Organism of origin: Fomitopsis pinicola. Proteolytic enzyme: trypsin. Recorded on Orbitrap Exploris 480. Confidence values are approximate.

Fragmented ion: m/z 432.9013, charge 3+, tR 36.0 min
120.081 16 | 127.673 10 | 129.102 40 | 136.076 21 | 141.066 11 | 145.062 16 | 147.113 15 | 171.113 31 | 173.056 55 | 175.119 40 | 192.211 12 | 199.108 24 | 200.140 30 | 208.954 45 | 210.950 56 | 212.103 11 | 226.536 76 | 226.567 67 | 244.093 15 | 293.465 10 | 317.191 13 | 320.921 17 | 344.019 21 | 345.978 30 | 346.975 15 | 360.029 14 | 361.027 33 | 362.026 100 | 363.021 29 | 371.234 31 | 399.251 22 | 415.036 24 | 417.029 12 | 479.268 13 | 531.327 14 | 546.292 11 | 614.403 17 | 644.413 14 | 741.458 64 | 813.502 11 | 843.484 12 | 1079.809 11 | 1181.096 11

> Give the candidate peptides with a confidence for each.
{"DGANPTPLDKLR": "high, 99%"}

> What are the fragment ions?
741.458 = y6; 173.056 = b2; 175.119 = y1; 371.234 = y6++; 200.140 = y3-NH3++; 145.062 = a2; 244.093 = b3; 531.327 = y4; 644.413 = y5

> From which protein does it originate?
SLY1 protein (FOMPIDRAFT_100248, S8FTQ7, Fomitopsis schrenkii), residues 465 to 476.

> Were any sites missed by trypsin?
It contains 1, located after K10.

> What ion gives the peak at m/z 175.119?
m/z 175.119 represents y1, namely the last residue (R), charge 1+.

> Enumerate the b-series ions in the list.
b2 and b3.